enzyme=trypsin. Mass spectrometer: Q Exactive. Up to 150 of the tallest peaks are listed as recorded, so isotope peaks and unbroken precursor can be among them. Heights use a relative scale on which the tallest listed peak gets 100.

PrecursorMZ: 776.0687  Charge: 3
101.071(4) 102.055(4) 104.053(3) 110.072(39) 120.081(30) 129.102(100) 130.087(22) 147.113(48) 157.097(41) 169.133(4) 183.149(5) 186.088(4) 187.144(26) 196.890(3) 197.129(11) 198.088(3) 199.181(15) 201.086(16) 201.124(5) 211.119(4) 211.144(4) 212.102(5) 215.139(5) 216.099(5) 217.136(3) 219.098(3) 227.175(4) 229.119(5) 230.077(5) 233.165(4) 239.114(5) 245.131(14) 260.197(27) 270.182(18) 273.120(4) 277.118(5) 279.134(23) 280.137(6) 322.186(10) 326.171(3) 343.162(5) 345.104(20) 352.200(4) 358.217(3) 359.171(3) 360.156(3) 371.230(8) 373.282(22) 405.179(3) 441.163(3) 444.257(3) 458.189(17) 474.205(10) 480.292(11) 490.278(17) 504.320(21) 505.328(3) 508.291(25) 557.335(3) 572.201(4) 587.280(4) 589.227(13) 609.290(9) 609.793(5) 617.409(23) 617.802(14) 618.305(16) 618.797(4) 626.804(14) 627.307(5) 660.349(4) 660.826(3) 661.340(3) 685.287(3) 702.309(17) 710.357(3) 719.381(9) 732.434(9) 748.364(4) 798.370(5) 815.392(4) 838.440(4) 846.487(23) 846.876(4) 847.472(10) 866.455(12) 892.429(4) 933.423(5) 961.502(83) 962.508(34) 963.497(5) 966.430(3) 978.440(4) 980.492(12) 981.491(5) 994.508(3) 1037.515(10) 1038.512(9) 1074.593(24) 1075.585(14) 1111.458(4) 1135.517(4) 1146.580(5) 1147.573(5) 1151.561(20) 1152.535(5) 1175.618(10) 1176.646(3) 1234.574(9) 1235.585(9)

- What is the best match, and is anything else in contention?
  (carb)-IITHPNFNGNTLDNDIMLIK - strong, 90%

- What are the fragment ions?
  147.113 -> y1 | 260.197 -> y2 | 373.282 -> y3 | 187.144 -> y3(2+) | 504.320 -> y4 | 617.409 -> y5 | 732.434 -> y6 | 846.487 -> y7 | 961.502 -> y8 | 1074.593 -> y9 | 157.097 -> b1 | 270.182 -> b2 | 371.230 -> b3 | 508.291 -> b4 | 719.381 -> b6 | 866.455 -> b7 | 980.492 -> b8 | 1037.515 -> b9 | 1151.561 -> b10 | 626.804 -> b11(2+) | 130.087 -> y1-NH3 | 490.278 -> b4-H2O | 617.802 -> b11-H2O(2+) | 846.876 -> b15-NH3(2+) | 129.102 -> a1 | 480.292 -> a4 | 197.129 -> int. IT-H2O | 198.088 -> int. NT-H2O | 199.181 -> int. LI-CO | 201.124 -> int. LD-CO | 211.119 -> int. TH-CO | 212.102 -> int. PN | 215.139 -> int. IT | 216.099 -> int. NT | 217.136 -> int. IM-CO | 227.175 -> int. LI | 229.119 -> int. LD | 230.077 -> int. DN | 239.114 -> int. TH | 245.131 -> int. IM | 273.120 -> int. GNT | 343.162 -> int. LDN | 345.104 -> int. DND | 352.200 -> int. ITH | 358.217 -> int. IML | 359.171 -> int. PNF | 458.189 -> int. LDND | 474.205 -> int. NDIM | 104.053 -> immonium M | 110.072 -> immonium H | 120.081 -> immonium F | 505.328 -> y4 isotope | 618.305 -> b11-H2O(2+) isotope | 627.307 -> b11(2+) isotope | 962.508 -> y8 isotope | 981.491 -> b8 isotope | 1038.512 -> b9 isotope

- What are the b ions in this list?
  b1, b2, b3, b4, b6, b7, b8, b9, b10 and b11.